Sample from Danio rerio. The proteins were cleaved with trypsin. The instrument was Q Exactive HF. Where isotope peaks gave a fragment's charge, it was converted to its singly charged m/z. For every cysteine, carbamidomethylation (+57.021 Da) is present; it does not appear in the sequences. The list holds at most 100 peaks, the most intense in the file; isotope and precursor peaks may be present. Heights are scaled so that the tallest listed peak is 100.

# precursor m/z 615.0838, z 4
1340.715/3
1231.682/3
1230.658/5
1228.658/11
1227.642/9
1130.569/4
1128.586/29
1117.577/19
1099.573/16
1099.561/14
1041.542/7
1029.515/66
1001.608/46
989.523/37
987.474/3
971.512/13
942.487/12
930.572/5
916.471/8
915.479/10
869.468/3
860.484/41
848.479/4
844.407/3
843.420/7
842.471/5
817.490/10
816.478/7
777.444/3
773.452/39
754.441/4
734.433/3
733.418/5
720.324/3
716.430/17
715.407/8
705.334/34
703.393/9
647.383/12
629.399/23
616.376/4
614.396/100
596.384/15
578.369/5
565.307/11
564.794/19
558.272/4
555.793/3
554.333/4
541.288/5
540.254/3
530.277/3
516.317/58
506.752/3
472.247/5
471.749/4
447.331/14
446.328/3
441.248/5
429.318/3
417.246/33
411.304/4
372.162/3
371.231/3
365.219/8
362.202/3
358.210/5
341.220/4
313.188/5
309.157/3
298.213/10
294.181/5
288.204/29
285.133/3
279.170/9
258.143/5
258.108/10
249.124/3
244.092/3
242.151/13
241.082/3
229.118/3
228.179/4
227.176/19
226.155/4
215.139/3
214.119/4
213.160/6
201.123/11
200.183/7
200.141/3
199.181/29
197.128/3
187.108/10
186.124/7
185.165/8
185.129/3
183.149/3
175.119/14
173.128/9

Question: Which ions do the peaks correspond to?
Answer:
173.128	internal SL-28
175.119	y1
185.165	internal VI-28
186.124	internal NV-28
187.108	b2
201.123	internal SL
213.160	internal VI
214.119	internal NV
229.118	internal VE
242.151	internal IQ
258.108	internal QE
258.143	internal GSL
285.133	internal HF
288.204	y2
313.188	internal NVV
341.220	internal VIQ
358.210	internal FPI
417.246	y3
506.752	b9-17^2+
516.317	y4
540.254	b5-18
555.793	b10-18^2+
558.272	b5
564.794	b10^2+
629.399	y5
703.393	y19^3+
705.334	b6
716.430	y6
773.452	y7
842.471	y8-18
860.484	y8
915.479	b8
971.512	b18^2+
989.523	y9
1029.515	b9
1099.573	y10-18
1117.577	y10
1128.586	b10
1227.642	b11
1230.658	y11
1340.715	b12

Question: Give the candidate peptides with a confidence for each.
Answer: SVYAHFPINVVIQESGSLVEIR, near certain, 99%

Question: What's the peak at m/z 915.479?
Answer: m/z 915.479 is identified as b8, representing the first 8 residues (SVYAHFPI), charge 1+.

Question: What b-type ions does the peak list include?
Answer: b2, b5, b6, b8, b9, b10, b11, b12 and b18.

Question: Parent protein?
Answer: Large ribosomal subunit protein uL6 (rpl9, Q6DRM3), residues 94 to 115.

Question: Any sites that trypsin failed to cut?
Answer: No, none.